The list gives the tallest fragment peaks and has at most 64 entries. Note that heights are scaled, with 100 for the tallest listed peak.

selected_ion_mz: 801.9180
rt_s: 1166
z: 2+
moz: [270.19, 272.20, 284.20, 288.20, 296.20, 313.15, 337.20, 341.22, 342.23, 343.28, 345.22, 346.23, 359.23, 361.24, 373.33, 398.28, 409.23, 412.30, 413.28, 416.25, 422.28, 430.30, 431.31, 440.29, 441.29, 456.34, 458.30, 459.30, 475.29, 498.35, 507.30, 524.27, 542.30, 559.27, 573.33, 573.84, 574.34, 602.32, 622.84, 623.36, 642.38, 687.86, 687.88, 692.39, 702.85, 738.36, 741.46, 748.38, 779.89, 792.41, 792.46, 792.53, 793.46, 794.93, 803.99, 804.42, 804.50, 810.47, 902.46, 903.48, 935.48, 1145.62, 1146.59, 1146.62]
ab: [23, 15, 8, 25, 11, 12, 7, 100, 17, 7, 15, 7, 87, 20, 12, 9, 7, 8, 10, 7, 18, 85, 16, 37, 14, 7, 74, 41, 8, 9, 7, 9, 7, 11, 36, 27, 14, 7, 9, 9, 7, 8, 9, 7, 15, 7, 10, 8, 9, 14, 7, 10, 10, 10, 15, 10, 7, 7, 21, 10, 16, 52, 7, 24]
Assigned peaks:
692.39  y6
935.48  y8 +NE
1145.62  y10 +PI
573.33  y10^2
622.84  y11^2 +V
288.20  b3 +SLS
458.30  b5 +AV
804.42  y7-NH3
270.19  b3-H2O
341.22  b4-H2O
440.29  b5-H2O
430.30  a5
359.23  y3 or b4
441.29  b5-H2O iso1
1146.59  y10 iso1
Best hit: SLSAVPINESVFDPK (confidence 90%)
PTMs: none; Elemental formula: C72H115N17O24; Theoretical neutral mass: 1601.8301 Da; Error: -5.4 ppm; Explained intensity: 51%; Bonds covered: 5 of 14; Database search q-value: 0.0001; Protein: Beige protein homolog 1 (BPH1, P25356)

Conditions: Sample organism: Saccharomyces cerevisiae. Recorded for this sample: strain: BY4741; material: isolated vacuoles; genotype: vps35 deletion; time: stationary phase. enzyme=trypsin. The fragment scans are low resolution (about ±0.5 m/z).